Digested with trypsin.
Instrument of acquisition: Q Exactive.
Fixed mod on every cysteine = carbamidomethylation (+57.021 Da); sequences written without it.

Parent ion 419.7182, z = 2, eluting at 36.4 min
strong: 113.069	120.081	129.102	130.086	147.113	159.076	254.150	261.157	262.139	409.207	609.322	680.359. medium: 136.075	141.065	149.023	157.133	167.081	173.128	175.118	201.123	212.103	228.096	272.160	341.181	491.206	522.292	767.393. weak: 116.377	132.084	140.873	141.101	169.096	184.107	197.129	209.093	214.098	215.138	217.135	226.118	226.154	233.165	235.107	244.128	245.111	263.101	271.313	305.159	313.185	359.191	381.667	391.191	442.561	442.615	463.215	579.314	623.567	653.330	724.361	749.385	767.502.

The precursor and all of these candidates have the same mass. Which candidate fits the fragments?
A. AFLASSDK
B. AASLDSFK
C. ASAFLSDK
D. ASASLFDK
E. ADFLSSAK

D; ASASLFDK.

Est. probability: 99%
Identified fragments: 120.08 -> immonium F, 129.10 -> y1-18, 130.09 -> y1-17, 141.07 -> b2-18, 147.11 -> y1, 159.08 -> b2, 173.13 -> internal SL-28, 201.12 -> internal SL, 212.10 -> b3-18, 233.17 -> internal LF-28, 235.11 -> internal FD-28, 244.13 -> y2-18, 245.11 -> y2-17, 254.15 -> internal ASL-18, 261.16 -> internal LF, 262.14 -> y2, 263.10 -> internal FD, 272.16 -> internal ASL, 359.19 -> internal SASL, 409.21 -> y3, 463.22 -> internal SLFD, 522.29 -> y4, 609.32 -> y5, 680.36 -> y6, 749.39 -> y7-18, 767.39 -> y7